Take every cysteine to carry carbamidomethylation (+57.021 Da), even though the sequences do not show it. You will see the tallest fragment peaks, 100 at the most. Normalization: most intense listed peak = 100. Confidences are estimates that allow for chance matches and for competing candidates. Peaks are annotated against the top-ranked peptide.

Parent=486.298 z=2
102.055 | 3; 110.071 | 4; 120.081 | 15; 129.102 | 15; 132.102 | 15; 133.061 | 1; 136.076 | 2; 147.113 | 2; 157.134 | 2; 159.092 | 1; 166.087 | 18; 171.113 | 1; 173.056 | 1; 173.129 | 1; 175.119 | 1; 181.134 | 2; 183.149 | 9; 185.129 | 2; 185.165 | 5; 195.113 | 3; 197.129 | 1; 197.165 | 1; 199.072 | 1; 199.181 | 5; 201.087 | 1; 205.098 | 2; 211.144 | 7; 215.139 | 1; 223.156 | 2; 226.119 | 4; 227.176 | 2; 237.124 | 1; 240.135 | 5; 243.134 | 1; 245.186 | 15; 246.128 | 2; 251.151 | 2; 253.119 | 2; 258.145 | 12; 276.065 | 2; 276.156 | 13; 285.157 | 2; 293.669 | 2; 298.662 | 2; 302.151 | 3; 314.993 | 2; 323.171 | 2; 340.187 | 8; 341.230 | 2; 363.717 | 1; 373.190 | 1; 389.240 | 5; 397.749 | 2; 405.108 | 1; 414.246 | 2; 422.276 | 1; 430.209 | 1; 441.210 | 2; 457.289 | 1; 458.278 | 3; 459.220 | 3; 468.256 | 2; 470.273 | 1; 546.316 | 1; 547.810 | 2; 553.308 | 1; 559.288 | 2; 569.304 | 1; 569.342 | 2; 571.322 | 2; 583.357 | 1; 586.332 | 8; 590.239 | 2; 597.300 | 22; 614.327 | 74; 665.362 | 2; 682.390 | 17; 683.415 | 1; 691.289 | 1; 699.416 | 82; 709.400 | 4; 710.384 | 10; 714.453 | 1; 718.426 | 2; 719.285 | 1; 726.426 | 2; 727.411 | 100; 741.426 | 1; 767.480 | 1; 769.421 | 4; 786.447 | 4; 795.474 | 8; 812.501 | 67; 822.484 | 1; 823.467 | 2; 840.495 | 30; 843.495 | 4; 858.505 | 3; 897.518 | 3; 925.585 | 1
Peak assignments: 132.102 [y1], 245.186 [y2], 714.453 [y6], 843.495 [y7], 258.145 [b2], 414.246 [b3], 614.327 [b5], 727.411 [b6], 840.495 [b7], 227.176 [y2-H2O], 240.135 [b2-H2O], 468.256 [b4-NH3], 597.300 [b5-NH3], 298.662 [b5-H2O^2], 709.400 [b6-H2O], 710.384 [b6-NH3], 822.484 [b7-H2O], 823.467 [b7-NH3], 586.332 [a5], 699.416 [a6], 812.501 [a7], 201.087 [internal AE], 215.139 [internal EI-CO], 243.134 [internal EI], 470.273 [internal RAEI], 102.055 [Imm-E]
Call: KERAEILL
Confidence: very strong
Molecular formula: C43H78N12O13
Calculated mass: 970.5811 Da
Share of listed intensity explained: 66%
Backbone bonds with an ion: 6 of 7
Organism: Caenorhabditis elegans
Neutral mass: 970.581 Da
Residues the ladder does not order: A4-E5

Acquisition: Sample from Caenorhabditis elegans. Sample details: strain: syp-4::ha(ie29); gfp::cosa-1(meIs8); genotype: HA-tagged SYP-4, GFP-tagged COSA-1; material: meiotic nuclei from germline; time: young adult (48 hours after L1); medium: peptone-enriched nematode growth medium with E. coli OP50; treatment: bait: anti-HA antibody (SYP-4::HA); extract: anti-HA immunoprecipitation, in-gel digestion. The proteins were cleaved with chymotrypsin.